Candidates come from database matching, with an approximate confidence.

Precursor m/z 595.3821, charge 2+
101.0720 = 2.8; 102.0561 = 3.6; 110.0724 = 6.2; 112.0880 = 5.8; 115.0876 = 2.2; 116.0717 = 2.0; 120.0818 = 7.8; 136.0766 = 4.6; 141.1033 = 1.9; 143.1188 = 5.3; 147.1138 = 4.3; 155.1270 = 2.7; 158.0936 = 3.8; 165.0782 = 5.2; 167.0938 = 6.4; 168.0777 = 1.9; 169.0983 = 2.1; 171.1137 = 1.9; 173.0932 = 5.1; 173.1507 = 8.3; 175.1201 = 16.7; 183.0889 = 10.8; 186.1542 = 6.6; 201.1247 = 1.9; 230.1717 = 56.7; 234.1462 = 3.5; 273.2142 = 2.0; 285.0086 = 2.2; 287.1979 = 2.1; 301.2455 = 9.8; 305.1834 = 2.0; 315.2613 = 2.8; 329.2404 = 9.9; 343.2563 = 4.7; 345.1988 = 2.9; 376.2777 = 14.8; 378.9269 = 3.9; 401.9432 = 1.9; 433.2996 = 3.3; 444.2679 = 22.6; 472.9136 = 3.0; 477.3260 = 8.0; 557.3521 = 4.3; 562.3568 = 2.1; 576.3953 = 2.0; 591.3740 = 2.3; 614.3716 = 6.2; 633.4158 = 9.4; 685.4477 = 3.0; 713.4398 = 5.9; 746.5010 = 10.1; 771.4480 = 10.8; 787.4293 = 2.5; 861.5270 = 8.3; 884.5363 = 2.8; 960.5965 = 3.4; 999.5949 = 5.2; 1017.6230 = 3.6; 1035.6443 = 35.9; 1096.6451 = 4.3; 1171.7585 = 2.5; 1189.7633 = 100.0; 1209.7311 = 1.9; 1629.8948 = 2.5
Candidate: (tmt)-VDIGVTK(tmt)
Posterior probability: 0.99
Other possibilities: none in contention
Modified residues: a TMT 6/10/11-plex tag on the N-terminus and a TMT 6/10/11-plex tag on K7
Elemental formula: C48[13C]8H98N10[15N]2O15
Share of listed intensity explained: 54%
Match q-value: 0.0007
Source protein: Glutathione S-transferase (H16_A2663, Q0K8C8)
Species: Cupriavidus necator
Observed mass: 1188.750 Da
Annotation:
101.0720 = 2.8 <none>; 102.0561 = 3.6 <none>; 110.0724 = 6.2 <none>; 112.0880 = 5.8 <none>; 115.0876 = 2.2 <none>; 116.0717 = 2.0 <none>; 120.0818 = 7.8 <none>; 136.0766 = 4.6 <none>; 141.1033 = 1.9 <none>; 143.1188 = 5.3 <none>; 147.1138 = 4.3 <none>; 155.1270 = 2.7 <none>; 158.0936 = 3.8 <none>; 165.0782 = 5.2 <none>; 167.0938 = 6.4 <none>; 168.0777 = 1.9 <none>; 169.0983 = 2.1 <none>; 171.1137 = 1.9 <none>; 173.0932 = 5.1 <none>; 173.1507 = 8.3 <none>; 175.1201 = 16.7 <none>; 183.0889 = 10.8 <none>; 186.1542 = 6.6 <none>; 201.1247 = 1.9 <none>; 230.1717 = 56.7 <whole tag>; 234.1462 = 3.5 <none>; 273.2142 = 2.0 <none>; 285.0086 = 2.2 <none>; 287.1979 = 2.1 <none>; 301.2455 = 9.8 <a1+>; 305.1834 = 2.0 <none>; 315.2613 = 2.8 <none>; 329.2404 = 9.9 <b1+>; 343.2563 = 4.7 <none>; 345.1988 = 2.9 <none>; 376.2777 = 14.8 <y1+>; 378.9269 = 3.9 <none>; 401.9432 = 1.9 <none>; 433.2996 = 3.3 <none>; 444.2679 = 22.6 <b2+>; 472.9136 = 3.0 <none>; 477.3260 = 8.0 <y2+>; 557.3521 = 4.3 <b3+>; 562.3568 = 2.1 <none>; 576.3953 = 2.0 <y3+>; 591.3740 = 2.3 <none>; 614.3716 = 6.2 <b4+>; 633.4158 = 9.4 <y4+>; 685.4477 = 3.0 <a5+>; 713.4398 = 5.9 <b5+>; 746.5010 = 10.1 <y5+>; 771.4480 = 10.8 <none>; 787.4293 = 2.5 <none>; 861.5270 = 8.3 <y6+>; 884.5363 = 2.8 <none>; 960.5965 = 3.4 <none>; 999.5949 = 5.2 <none>; 1017.6230 = 3.6 <none>; 1035.6443 = 35.9 <none>; 1096.6451 = 4.3 <none>; 1171.7585 = 2.5 <none>; 1189.7633 = 100.0 <precursor+>; 1209.7311 = 1.9 <none>; 1629.8948 = 2.5 <none>

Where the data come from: The sample was prepared from Cupriavidus necator H16. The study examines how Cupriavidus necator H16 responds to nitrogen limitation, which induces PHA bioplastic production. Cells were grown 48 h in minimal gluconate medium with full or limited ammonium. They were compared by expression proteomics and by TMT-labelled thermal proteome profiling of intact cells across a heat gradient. The sample: strain: H16; material: cells. Proteolysis was carried out with trypsin. MS/MS acquired on Q Exactive. Fragments with a clear isotope pattern were recalculated as singly charged ions.